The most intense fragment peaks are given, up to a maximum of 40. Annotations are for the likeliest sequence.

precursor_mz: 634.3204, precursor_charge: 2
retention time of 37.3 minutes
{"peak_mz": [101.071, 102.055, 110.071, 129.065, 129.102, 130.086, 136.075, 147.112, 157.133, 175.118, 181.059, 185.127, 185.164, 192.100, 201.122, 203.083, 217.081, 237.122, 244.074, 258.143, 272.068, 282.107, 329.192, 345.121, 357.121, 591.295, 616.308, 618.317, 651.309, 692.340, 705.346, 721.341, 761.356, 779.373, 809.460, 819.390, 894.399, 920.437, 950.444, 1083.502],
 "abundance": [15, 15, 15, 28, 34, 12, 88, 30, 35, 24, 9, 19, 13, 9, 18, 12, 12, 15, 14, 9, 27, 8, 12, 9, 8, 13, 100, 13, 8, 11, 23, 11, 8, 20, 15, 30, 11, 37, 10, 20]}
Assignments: y1 +R (175.118); y5 (618.317); y6 +S (705.346); y7 +N (819.390); y8 +T (920.437); y9 +Y (1083.502); b2 +AL (185.127); a2 (157.133); immonium E (102.055); immonium Y (136.075)
Ranked matches:
- ALYTNSSINER, high, 99%
Modified residues: none | Molecular formula: C53H86N16O20 | Calculated monoisotopic mass: 1266.6204 Da | Explained intensity: 37%

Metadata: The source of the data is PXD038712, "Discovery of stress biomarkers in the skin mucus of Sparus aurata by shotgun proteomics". Biological source: Sparus aurata. Conditions of this sample: material: skin mucus; treatment: repeated net-handling. The peptides come from proteins digested with trypsin. Spectrometer: Q Exactive.